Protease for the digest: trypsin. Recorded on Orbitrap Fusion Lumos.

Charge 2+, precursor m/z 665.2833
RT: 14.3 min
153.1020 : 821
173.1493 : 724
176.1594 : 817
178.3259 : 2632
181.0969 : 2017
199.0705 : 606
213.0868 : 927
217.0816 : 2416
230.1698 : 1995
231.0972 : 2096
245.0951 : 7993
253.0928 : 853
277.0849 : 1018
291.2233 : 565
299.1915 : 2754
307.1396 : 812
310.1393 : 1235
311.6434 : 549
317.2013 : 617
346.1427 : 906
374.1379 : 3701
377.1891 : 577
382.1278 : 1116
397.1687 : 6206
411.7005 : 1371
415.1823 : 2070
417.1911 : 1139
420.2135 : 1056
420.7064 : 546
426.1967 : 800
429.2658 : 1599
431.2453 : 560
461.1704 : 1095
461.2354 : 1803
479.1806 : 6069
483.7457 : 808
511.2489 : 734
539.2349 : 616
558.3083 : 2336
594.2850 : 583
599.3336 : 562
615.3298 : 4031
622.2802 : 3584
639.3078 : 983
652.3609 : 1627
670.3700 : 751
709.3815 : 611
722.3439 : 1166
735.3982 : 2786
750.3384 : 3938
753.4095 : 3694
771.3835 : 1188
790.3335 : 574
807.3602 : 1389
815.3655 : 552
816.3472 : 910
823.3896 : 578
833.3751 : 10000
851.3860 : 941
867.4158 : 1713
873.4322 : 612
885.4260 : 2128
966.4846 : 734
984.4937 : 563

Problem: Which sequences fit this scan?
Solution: [+229.1629]-S[+79.9663]PQQTPM[+15.9949]ES
Posterior probability: 99%

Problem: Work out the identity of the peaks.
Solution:
  382.1278 y3
  479.1806 y4
  397.1687 b1
  622.2802 b3
  750.3384 b4
  851.3860 b5
  217.0816 y2-H2O
  415.1823 y4-CH4SO
  461.1704 y4-H2O
  652.3609 b4-H3PO4
  753.4095 b5-H3PO4
  833.3751 b5-H2O
  594.2850 a3
  722.3439 a4
  823.3896 a5
  346.1427 internal TPM[+15.9949]
  374.1379 internal PM[+15.9949]E
  230.1698 intact tag